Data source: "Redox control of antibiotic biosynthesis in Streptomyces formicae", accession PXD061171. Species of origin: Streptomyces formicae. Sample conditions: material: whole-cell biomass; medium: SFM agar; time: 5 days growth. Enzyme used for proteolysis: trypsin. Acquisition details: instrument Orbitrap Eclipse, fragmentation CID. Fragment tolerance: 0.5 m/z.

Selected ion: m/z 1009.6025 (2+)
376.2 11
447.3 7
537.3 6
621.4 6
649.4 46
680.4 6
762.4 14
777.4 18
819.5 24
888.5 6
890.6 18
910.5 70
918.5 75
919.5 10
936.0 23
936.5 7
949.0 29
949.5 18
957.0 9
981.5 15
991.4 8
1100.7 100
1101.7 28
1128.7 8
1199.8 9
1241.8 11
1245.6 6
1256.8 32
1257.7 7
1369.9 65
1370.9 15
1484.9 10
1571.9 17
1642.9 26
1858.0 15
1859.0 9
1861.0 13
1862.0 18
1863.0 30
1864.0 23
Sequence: [TMTpro]-AASDLGVPLIGVGLLYR 0.99
Mods: a TMTpro tag on the N-terminus | Theoretical neutral mass: 2017.1897 Da | Precursor error: +0.4 ppm | Explained intensity: 63% | Backbone bonds with an ion: 9 of 16 | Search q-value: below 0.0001 | Observed mass: 2017.190 Da | Order not shown by the fragments: P8-L9, G11-R17
Peak annotations:
376.2 11 b1
447.3 7 b2
537.3 6 none
621.4 6 none
649.4 46 b4
680.4 6 none
762.4 14 b5
777.4 18 y7
819.5 24 b6
888.5 6 none
890.6 18 y8
910.5 70 none
918.5 75 b7
919.5 10 b7 M+1
936.0 23 none
936.5 7 none
949.0 29 none
949.5 18 none
957.0 9 none
981.5 15 none
991.4 8 none
1100.7 100 y10
1101.7 28 y10 M+1
1128.7 8 b9
1199.8 9 y11
1241.8 11 b10
1245.6 6 none
1256.8 32 y12
1257.7 7 y12 M+1
1369.9 65 y13
1370.9 15 y13 M+1
1484.9 10 y14
1571.9 17 y15
1642.9 26 y16
1858.0 15 none
1859.0 9 none
1861.0 13 none
1862.0 18 none
1863.0 30 none
1864.0 23 none